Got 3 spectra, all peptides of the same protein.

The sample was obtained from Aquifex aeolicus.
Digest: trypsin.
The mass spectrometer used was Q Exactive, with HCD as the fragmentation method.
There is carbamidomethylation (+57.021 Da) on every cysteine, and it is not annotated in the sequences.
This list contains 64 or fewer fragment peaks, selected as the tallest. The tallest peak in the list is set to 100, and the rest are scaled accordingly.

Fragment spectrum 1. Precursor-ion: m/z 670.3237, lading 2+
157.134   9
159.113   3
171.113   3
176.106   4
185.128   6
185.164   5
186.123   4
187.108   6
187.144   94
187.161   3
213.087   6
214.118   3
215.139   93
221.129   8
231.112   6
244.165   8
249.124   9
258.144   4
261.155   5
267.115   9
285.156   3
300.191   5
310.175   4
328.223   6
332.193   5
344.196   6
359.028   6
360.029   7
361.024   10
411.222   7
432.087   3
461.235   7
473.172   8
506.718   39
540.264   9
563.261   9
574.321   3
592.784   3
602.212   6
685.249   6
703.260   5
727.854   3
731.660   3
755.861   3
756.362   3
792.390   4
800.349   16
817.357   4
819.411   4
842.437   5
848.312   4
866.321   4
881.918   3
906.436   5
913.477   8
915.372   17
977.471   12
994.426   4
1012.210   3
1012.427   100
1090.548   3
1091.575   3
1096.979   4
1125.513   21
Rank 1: TLLPDMEETYK [99%]
Annotation:
157.134   9 "unassigned"
159.113   3 "unassigned"
171.113   3 "unassigned"
176.106   4 "unassigned"
185.128   6 "unassigned"
185.164   5 "unassigned"
186.123   4 "unassigned"
187.108   6 "unassigned"
187.144   94 "a2"
187.161   3 "unassigned"
213.087   6 "int. PD"
214.118   3 "unassigned"
215.139   93 "b2"
221.129   8 "unassigned"
231.112   6 "unassigned"
244.165   8 "unassigned"
249.124   9 "unassigned"
258.144   4 "unassigned"
261.155   5 "unassigned"
267.115   9 "unassigned"
285.156   3 "unassigned"
300.191   5 "unassigned"
310.175   4 "y2"
328.223   6 "b3"
332.193   5 "unassigned"
344.196   6 "unassigned"
359.028   6 "unassigned"
360.029   7 "unassigned"
361.024   10 "unassigned"
411.222   7 "y3"
432.087   3 "unassigned"
461.235   7 "unassigned"
473.172   8 "int. PDME"
506.718   39 "y8²⁺"
540.264   9 "y4"
563.261   9 "y9²⁺"
574.321   3 "unassigned"
592.784   3 "unassigned"
602.212   6 "int. PDMEE"
685.249   6 "unassigned"
703.260   5 "int. PDMEET"
727.854   3 "unassigned"
731.660   3 "unassigned"
755.861   3 "unassigned"
756.362   3 "unassigned"
792.390   4 "unassigned"
800.349   16 "y6"
817.357   4 "unassigned"
819.411   4 "unassigned"
842.437   5 "unassigned"
848.312   4 "unassigned"
866.321   4 "unassigned"
881.918   3 "unassigned"
906.436   5 "unassigned"
913.477   8 "unassigned"
915.372   17 "y7"
977.471   12 "unassigned"
994.426   4 "y8-H2O"
1012.210   3 "unassigned"
1012.427   100 "y8"
1090.548   3 "unassigned"
1091.575   3 "unassigned"
1096.979   4 "unassigned"
1125.513   21 "y9"
Probably mixed in: FTIANM[Oxidation]AIEAGGK, charge 2, m/z 669.84; its peaks: b2 = 249.124; y3 = 261.155; y4 = 332.193; y5 = 461.235; y6 = 574.321; y8 = 792.390; y9 = 906.436; y10 = 977.471; y11 = 1090.548

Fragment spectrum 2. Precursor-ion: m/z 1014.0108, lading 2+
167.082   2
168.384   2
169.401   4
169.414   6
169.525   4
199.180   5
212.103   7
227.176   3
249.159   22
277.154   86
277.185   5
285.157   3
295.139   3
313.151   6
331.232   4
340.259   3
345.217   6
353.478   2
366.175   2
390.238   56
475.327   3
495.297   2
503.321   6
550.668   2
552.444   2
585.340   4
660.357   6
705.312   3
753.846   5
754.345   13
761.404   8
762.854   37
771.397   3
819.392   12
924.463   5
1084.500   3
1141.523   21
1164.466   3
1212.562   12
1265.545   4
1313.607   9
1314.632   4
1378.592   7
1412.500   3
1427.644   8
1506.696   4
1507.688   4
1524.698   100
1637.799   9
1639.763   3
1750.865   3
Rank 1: YLILPNTAGCYTAEEAIK [99%]
Annotation:
167.082   2 "unassigned"
168.384   2 "unassigned"
169.401   4 "unassigned"
169.414   6 "unassigned"
169.525   4 "unassigned"
199.180   5 "int. LI-CO"
212.103   7 "int. PN"
227.176   3 "int. LI"
249.159   22 "a2"
277.154   86 "b2"
277.185   5 "unassigned"
285.157   3 "unassigned"
295.139   3 "int. PNT-H2O"
313.151   6 "int. PNT"
331.232   4 "y3"
340.259   3 "int. LIL"
345.217   6 "unassigned"
353.478   2 "unassigned"
366.175   2 "unassigned"
390.238   56 "b3"
475.327   3 "a4"
495.297   2 "unassigned"
503.321   6 "b4"
550.668   2 "unassigned"
552.444   2 "unassigned"
585.340   4 "unassigned"
660.357   6 "y6"
705.312   3 "y13-H2O²⁺"
753.846   5 "y14-H2O²⁺"
754.345   13 "y14-NH3²⁺"
761.404   8 "y7"
762.854   37 "y14²⁺"
771.397   3 "unassigned"
819.392   12 "y15²⁺"
924.463   5 "y8"
1084.500   3 "y9"
1141.523   21 "y10"
1164.466   3 "unassigned"
1212.562   12 "y11"
1265.545   4 "unassigned"
1313.607   9 "y12"
1314.632   4 "unassigned"
1378.592   7 "unassigned"
1412.500   3 "unassigned"
1427.644   8 "y13"
1506.696   4 "y14-H2O"
1507.688   4 "y14-NH3"
1524.698   100 "y14"
1637.799   9 "y15"
1639.763   3 "unassigned"
1750.865   3 "y16"

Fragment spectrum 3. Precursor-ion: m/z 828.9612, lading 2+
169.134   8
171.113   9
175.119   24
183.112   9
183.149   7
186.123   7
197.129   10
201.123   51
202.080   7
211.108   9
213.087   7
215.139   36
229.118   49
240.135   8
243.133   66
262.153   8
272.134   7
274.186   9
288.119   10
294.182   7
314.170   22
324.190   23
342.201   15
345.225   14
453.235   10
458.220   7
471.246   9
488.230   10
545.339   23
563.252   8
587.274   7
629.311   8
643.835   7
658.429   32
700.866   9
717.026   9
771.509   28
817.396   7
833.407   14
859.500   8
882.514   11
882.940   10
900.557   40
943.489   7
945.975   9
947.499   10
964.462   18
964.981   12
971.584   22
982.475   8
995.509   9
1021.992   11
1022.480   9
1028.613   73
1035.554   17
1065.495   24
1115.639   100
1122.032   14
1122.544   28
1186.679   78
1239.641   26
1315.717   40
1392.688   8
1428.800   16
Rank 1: EVLEASGAEIITVAVR [99%]
Annotation:
169.134   8 "unassigned"
171.113   9 "int. VA"
175.119   24 "y1"
183.112   9 "unassigned"
183.149   7 "unassigned"
186.123   7 "unassigned"
197.129   10 "int. IT-H2O"
201.123   51 "a2"
202.080   7 "unassigned"
211.108   9 "b2-H2O"
213.087   7 "unassigned"
215.139   36 "int. IT"
229.118   49 "b2"
240.135   8 "unassigned"
243.133   66 "int. LE"
262.153   8 "unassigned"
272.134   7 "unassigned"
274.186   9 "y2"
288.119   10 "int. EAS"
294.182   7 "unassigned"
314.170   22 "int. LEA"
324.190   23 "b3-H2O"
342.201   15 "b3"
345.225   14 "y3"
453.235   10 "b4-H2O"
458.220   7 "unassigned"
471.246   9 "b4"
488.230   10 "unassigned"
545.339   23 "y5"
563.252   8 "unassigned"
587.274   7 "unassigned"
629.311   8 "b6"
643.835   7 "unassigned"
658.429   32 "y6"
700.866   9 "unassigned"
717.026   9 "unassigned"
771.509   28 "y7"
817.396   7 "unassigned"
833.407   14 "unassigned"
859.500   8 "unassigned"
882.514   11 "unassigned"
882.940   10 "unassigned"
900.557   40 "y8"
943.489   7 "unassigned"
945.975   9 "unassigned"
947.499   10 "unassigned"
964.462   18 "unassigned"
964.981   12 "unassigned"
971.584   22 "y9"
982.475   8 "unassigned"
995.509   9 "unassigned"
1021.992   11 "unassigned"
1022.480   9 "unassigned"
1028.613   73 "y10"
1035.554   17 "unassigned"
1065.495   24 "unassigned"
1115.639   100 "y11"
1122.032   14 "unassigned"
1122.544   28 "unassigned"
1186.679   78 "y12"
1239.641   26 "unassigned"
1315.717   40 "y13"
1392.688   8 "unassigned"
1428.800   16 "y14"

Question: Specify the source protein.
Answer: Thiazole synthase (thiG, O67926).

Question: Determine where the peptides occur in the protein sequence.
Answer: EVLEASGAEIITVAVR (39-54), YLILPNTAGCYTAEEAIK (75-92), TLLPDMEETYK (116-126).

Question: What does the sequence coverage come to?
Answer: They account for 45 of the protein's 267 residues (17%).